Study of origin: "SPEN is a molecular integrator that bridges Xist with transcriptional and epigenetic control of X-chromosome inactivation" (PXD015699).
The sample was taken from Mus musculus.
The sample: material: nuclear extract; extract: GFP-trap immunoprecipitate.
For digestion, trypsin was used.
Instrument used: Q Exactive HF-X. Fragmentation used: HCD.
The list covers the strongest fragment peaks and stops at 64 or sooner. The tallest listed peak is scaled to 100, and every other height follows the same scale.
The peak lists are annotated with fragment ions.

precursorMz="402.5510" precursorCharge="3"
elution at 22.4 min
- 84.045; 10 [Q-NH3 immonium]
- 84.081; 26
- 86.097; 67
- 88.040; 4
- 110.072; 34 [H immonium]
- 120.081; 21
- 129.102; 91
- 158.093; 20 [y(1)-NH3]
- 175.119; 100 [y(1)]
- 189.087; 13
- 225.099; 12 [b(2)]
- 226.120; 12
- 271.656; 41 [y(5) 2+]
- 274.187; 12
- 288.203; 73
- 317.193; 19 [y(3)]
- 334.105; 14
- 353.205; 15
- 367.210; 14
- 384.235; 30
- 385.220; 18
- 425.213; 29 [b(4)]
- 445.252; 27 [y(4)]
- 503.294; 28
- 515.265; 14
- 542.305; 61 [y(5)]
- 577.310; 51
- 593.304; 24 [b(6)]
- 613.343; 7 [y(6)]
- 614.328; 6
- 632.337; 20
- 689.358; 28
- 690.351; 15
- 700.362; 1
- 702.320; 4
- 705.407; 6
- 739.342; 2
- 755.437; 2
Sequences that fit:
- HSVTPAAPQAAR 0.99
Chemical formula: C51H84N18O16; Monoisotopic mass: 1204.6313 Da; Share of listed intensity explained: 39%; Backbone bonds with an ion: 7 of 11; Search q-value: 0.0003; Neutral mass: 1204.631 Da; Order not shown by the fragments: H1-S2, V3-T4, P5-A6